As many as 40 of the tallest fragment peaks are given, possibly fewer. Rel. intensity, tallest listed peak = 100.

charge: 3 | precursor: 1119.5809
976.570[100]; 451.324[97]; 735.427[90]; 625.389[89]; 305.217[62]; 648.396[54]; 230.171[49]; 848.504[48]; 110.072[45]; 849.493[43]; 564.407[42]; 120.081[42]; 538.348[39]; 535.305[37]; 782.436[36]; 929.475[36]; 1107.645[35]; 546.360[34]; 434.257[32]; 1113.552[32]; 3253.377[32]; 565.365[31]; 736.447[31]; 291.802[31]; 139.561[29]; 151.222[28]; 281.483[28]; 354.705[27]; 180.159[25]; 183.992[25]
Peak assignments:
mz,ion
120.081,imm. F
305.217,whole tag
434.257,b1
451.324,y1
535.305,b2
538.348,y2
625.389,y3
648.396,b3
735.427,b4
848.504,b5
976.570,b6
1113.552,precursor-H2O³⁺
Ranking:
  (+304.21)-ETISLQMEEFNTAIYSNDDLLSSK(+304.21) (strong, 90%)
Precursor error: +6.5 ppm | Share of listed intensity explained: 54% | Source protein: Reticulon-4 (Rtn4, Q99P72) | Location: 802-825 | Residues whose order the peaks leave open: M7-L21

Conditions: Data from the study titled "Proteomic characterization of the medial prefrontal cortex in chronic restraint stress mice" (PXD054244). Sample: Mus musculus. Chronic restraint stress was used to model depression in mice, and proteins of the medial prefrontal cortex were compared between stressed and control mice by TMT-labelled quantitative proteomics. Differential proteins were analysed for functional enrichment, pointing to synaptic function, autophagy and Wnt2b/beta-catenin signalling. The sample: material: medial prefrontal cortex. Digestion protease: trypsin. Source instrument: Orbitrap Fusion Lumos.